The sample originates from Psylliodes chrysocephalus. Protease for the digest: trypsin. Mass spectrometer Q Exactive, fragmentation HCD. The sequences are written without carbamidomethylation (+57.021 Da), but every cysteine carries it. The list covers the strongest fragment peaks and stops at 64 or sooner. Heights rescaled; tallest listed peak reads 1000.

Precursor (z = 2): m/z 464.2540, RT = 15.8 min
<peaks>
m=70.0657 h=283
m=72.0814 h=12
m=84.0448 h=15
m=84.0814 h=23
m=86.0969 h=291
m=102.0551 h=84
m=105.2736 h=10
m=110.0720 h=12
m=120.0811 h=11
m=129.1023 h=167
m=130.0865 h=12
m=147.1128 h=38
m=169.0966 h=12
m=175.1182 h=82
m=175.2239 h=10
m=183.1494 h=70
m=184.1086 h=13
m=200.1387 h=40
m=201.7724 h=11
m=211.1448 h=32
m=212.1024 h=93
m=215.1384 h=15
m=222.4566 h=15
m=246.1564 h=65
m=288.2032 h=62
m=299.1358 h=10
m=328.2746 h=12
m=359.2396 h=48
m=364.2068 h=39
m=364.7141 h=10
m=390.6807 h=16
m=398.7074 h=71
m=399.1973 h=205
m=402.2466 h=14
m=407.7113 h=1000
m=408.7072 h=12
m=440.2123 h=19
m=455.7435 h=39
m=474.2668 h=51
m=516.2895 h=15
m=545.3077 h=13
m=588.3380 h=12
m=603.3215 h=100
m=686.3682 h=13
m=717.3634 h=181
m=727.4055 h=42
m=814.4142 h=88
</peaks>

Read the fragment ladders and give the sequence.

Neutral precursor mass: 926.493 Da, from m/z 464.2540 at charge 2+.

y ions: C-terminus first, starting mass water plus a proton (19.018):
y1 175.1182: +156.1004 = R
y2 288.2032: +113.0850 = L/I
y3 402.2466: +114.0434 = N
y4 516.2895: +114.0429 = N
y5 603.3215: +87.0320 = S
y6 717.3634: +114.0419 = N
y7 814.4142: +97.0508 = P
From the last y ion to the whole peptide (MH+): 113.09 = L/I

It matches IPNSNNIR, which is 926.493 Da by calculation. The mass differences alone cannot distinguish L from I.

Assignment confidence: 0.99
Identified fragments: immonium P (70.0657) | immonium L/I (86.0969) | y1 (175.1182) | a2 (183.1494) | internal PN-CO (184.1086) | b2 (211.1448) | internal PN (212.1024) | y2 (288.2032) | internal PNS (299.1358) | y7-H2O 2+ (398.7074) | y7-NH3 2+ (399.1973) | y3 (402.2466) | y7 2+ (407.7113) | precursor-NH3 2+ (455.7435) | y4 (516.2895) | y5 (603.3215) | y6 (717.3634) | y7 (814.4142)